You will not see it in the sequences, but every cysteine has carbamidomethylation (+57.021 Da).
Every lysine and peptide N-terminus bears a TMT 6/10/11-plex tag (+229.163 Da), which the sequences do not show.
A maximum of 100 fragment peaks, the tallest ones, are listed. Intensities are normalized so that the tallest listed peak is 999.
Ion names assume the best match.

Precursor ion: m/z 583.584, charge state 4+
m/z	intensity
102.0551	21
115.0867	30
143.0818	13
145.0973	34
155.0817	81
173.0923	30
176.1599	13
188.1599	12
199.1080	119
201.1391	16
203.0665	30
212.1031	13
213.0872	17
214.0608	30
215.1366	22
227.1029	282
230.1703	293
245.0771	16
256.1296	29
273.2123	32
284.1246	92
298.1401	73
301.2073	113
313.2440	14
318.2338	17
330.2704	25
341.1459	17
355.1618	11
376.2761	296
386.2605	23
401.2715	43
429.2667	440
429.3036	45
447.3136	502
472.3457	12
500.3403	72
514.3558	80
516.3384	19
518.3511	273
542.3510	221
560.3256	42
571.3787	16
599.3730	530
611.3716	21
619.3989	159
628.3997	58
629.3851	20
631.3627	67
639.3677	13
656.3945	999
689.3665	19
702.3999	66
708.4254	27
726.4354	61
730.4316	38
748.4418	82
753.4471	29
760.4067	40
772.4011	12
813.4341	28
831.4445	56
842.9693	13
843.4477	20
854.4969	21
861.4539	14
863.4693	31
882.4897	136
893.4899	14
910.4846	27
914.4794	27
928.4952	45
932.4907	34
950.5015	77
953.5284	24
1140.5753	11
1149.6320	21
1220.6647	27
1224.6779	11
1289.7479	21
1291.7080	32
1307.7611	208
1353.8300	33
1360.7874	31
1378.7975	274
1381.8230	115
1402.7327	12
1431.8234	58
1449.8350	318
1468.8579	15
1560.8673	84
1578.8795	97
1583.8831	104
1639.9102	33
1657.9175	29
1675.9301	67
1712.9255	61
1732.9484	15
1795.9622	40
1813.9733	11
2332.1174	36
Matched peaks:
mz,ion
656.3945,b(5)
599.3730,b(4)
447.3136,y(2)
429.2667,b(2)
1449.8350,y(10)
376.2761,y(1)
230.1703,tag ion
227.1029,int(PE)
1378.7975,y(9)
518.3511,y(3)
542.3510,b(3)
1307.7611,y(8)
619.3989,y(4)
882.4897,b(7)
199.1080,int(PE-CO)
1381.8230,b(10)
301.2073,b(1)
1583.8831,b(12)
1578.8795,y(11)
284.1246,int(GPE)
1560.8673,y(11)-H2O
748.4418,y(5)
155.0817,int(GP)
514.3558,a(3)
950.5015,y(7)
298.1401,int(PEA)
500.3403,y(3)-H2O
631.3627,int(AKSD)
1675.9301,y(12)
1712.9255,b(13)
726.4354,int(PEAAK)
628.3997,a(5)
1431.8234,y(10)-H2O
429.3036,y(2)-H2O
401.2715,a(2)
560.3256,int(KSD)
1795.9622,b(14)-H2O
730.4316,y(5)-H2O
145.0973,int(TA-CO)
932.4907,y(7)-H2O
1353.8300,a(10)
273.2123,a(1)
1360.7874,y(9)-H2O
863.4693,y(6)
115.0867,int(AA-CO)
203.0665,int(SD)
173.0923,int(TA)
1657.9175,y(12)-H2O
753.4471,b(6)
953.5284,b(8)
1289.7479,y(8)-H2O
854.4969,a(7)
102.0551,Imm-E
629.3851,int(EAAK)
516.3384,int(AKS)
689.3665,int(KSDE)
341.1459,int(GGPE)
245.0771,int(DE)
571.3787,a(4)
1732.9484,y(13)
1468.8579,b(11)
143.0818,int(AA)
212.1031,int(GGP)
639.3677,b(5)-NH3
1813.9733,b(14)
355.1618,int(GPEA)
Potential peptides:
1. AQLGGPEAAKSDETAAK, 99%
Modifications: only the fixed ones; Molecular formula: C92[13C]12H174N23[15N]3O33; Explained intensity: 90%; Bond coverage: 16 of 16; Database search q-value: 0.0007; Protein: Heat shock protein beta-1 (HSPB1, P04792); Location: 189-205; Organism: Homo sapiens; Measured neutral mass: 2330.307 Da; Order not shown by the fragments: none

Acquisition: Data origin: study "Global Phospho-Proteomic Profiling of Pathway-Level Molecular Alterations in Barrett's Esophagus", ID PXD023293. The material is from Homo sapiens. Proteolysis: trypsin. Instrument for these spectra: Q Exactive HF-X. Fragment m/z values are singly charged equivalents where a charge could be assigned, and as recorded otherwise.